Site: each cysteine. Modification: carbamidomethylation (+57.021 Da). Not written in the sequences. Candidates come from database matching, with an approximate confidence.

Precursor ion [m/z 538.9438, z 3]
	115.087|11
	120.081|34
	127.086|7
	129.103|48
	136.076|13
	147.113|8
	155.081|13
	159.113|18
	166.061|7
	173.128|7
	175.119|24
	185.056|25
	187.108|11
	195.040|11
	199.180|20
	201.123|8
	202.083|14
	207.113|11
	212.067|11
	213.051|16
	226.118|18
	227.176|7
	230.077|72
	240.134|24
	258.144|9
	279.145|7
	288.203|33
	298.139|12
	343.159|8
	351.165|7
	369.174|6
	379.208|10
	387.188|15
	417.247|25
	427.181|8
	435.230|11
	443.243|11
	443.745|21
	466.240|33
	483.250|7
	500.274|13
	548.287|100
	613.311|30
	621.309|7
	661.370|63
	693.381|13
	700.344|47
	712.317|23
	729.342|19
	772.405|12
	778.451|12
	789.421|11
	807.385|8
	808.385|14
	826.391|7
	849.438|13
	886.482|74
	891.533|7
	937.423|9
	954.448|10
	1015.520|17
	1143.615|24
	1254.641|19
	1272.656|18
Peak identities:
ion	m/z
y1	175.119
a2	202.083
b2-H2O	212.067
b2-NH3	213.051
int(PQ)	226.118
b2	230.077
int(EK-H2O)	240.134
int(EK)	258.144
y2	288.203
b3	343.159
int(EKE-H2O)	369.174
int(EKE)	387.188
y3	417.247
y7-NH3 2+	435.230
y7 2+	443.745
int(LEKE)	500.274
y4	548.287
y5	661.370
y11 2+	693.381
b6-NH3	712.317
b6	729.342
y6-NH3	772.405
y6	789.421
b7-H2O	808.385
b7	826.391
y7	886.482
b8-NH3	937.423
b8	954.448
y8	1015.520
y9	1143.615
y10-H2O	1254.641
y10	1272.656
Putative peptide: DNLEKEPQIMELR
Confidence in the match: 99%
Runners-up: none in contention
Precursor mass error: +0.8 ppm; Share of listed intensity explained: 61%; Cleavages seen: 11 of 12; Order not shown by the fragments: D1-N2

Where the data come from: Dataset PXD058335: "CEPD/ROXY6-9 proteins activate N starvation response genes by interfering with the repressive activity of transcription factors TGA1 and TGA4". This one is from Arabidopsis thaliana. Sample conditions: strain: Col-0; material: root; treatment: biotin 150 µM, 1 h; extract: streptavidin pull-down of biotinylated proteins. Proteins were digested with trypsin. Which instrument? Q Exactive HF. The peak lists were processed by MaxQuant, which moves fragments of known charge to their 1+ m/z.